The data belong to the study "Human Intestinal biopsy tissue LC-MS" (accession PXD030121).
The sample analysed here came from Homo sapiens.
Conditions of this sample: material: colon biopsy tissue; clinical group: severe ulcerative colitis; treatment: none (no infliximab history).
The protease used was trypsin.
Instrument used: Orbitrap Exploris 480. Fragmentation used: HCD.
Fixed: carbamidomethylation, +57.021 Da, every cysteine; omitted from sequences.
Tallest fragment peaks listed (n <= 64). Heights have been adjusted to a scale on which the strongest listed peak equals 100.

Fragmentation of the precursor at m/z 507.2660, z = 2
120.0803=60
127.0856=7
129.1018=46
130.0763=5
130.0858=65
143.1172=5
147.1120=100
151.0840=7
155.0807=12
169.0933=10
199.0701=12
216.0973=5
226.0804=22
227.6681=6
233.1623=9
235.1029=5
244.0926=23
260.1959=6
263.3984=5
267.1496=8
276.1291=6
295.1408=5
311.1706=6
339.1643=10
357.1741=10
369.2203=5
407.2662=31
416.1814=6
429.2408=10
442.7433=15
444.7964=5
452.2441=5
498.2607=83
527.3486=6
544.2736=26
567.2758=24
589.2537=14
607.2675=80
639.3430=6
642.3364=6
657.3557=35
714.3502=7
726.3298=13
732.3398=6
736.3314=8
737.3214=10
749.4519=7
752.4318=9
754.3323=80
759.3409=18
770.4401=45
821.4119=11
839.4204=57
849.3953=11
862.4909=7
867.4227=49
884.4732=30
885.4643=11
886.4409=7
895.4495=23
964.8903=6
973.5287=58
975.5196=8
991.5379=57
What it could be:
#1 ENLLDFIK + a sodium ion in place of a proton (+21.982 Da) (site open) 0.90
Species: Homo sapiens
Precursor neutral mass: 1012.517 Da
Matched peaks:
120.08,imm(F)
129.10,y1-H2O
130.09,y1-NH3
147.11,y1
216.10,a2
226.08,b2-H2O
244.09,b2
260.20,y2
339.16,b3-H2O
357.17,b3
407.27,y3
442.74,y7 2+
452.24,b4-H2O
498.26,precursor-H2O 2+
544.27,y4
589.25,b5-H2O
607.27,b5
639.34,y5-H2O
657.36,y5
736.33,b6-H2O
737.32,b6-NH3
752.43,y6-H2O
754.33,b6
770.44,y6
839.42,a7
849.40,b7-H2O
867.42,b7
884.47,y7